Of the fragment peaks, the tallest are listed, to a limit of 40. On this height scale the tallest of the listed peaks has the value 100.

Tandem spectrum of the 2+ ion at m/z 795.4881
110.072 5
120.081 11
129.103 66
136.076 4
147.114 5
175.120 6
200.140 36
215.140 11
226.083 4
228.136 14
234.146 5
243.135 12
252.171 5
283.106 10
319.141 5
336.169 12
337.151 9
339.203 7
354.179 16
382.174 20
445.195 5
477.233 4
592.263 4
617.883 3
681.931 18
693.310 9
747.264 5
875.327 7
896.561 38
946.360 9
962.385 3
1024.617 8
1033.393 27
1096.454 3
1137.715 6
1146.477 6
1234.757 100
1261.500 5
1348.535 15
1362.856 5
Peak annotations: 175.12 y1 | 896.56 y8 | 1024.62 y9 | 1137.72 y10 | 1234.76 y11 | 617.88 y11^2 | 1362.86 y12 | 681.93 y12^2 | 228.14 b2 | 339.20 b3-17 | 200.14 a2 | 215.14 internal EL-28 | 243.14 internal EL
Likeliest peptide: NIKPLQPGELILVR
Est. probability: 0.90
Mods: none
Calculated mass: 1588.9665 Da
Error: -3.0 ppm
Share of listed intensity explained: 49%
Source protein: Small ribosomal subunit protein uS8m (MRPS8, Q03799)
Residues: 117-130

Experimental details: The sample is from Saccharomyces cerevisiae. Sample conditions: material: mitochondria; method: Orbitrap Exploris 480, DDA positive mode. Cleaved with trypsin.